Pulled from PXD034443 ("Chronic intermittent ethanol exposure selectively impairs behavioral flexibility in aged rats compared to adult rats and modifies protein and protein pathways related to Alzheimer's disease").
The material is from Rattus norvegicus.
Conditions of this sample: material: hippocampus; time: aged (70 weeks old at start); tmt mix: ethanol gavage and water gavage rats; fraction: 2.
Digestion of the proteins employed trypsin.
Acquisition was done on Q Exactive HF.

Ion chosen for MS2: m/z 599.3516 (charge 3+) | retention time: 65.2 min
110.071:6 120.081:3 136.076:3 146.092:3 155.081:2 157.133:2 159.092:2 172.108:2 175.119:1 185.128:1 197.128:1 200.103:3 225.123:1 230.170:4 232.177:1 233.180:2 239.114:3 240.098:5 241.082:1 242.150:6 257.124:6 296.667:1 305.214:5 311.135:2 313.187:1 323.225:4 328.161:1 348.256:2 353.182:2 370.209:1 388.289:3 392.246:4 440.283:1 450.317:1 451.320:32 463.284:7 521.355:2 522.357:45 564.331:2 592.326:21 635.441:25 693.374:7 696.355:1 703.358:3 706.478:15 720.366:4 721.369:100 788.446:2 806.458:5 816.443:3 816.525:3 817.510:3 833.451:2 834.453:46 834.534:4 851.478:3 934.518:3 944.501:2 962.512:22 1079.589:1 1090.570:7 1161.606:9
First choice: [TMTpro]-SAEELQQALAK[TMTpro] - confident
Modified residues: a TMTpro tag on the N-terminus and a TMTpro tag on K11; Error: -0.4 ppm; Share of listed intensity explained: 84%; Cleavages seen: 10 of 10; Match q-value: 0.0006; Protein's organism: Rattus norvegicus; Neutral mass: 1795.033 Da; Order not shown by the fragments: none
Explained peaks: b4+ at 721.369; b5+ at 834.453; y2+ at 522.357; y1+ at 451.320; y3+ at 635.441; b6+ at 962.512; b3+ at 592.326; y4+ at 706.478; b8+ at 1161.606; b7+ at 1090.570; b2+ at 463.284; a4+ at 693.374; internal LQ at 242.150; internal QQ at 257.124; cleaved tag at 305.214; a5+ at 806.458; y5+ at 834.534; b1+ at 392.246; b4-H2O+ at 703.358; y5-NH3+ at 817.510; b5-H2O+ at 816.443; internal QA at 200.103; a6+ at 934.518; internal QA-CO at 172.108; internal AL-CO at 157.133; a3+ at 564.331; b6-H2O+ at 944.501; internal AL at 185.128; internal QQA at 328.161; internal QAL at 313.187; internal LQQ at 370.209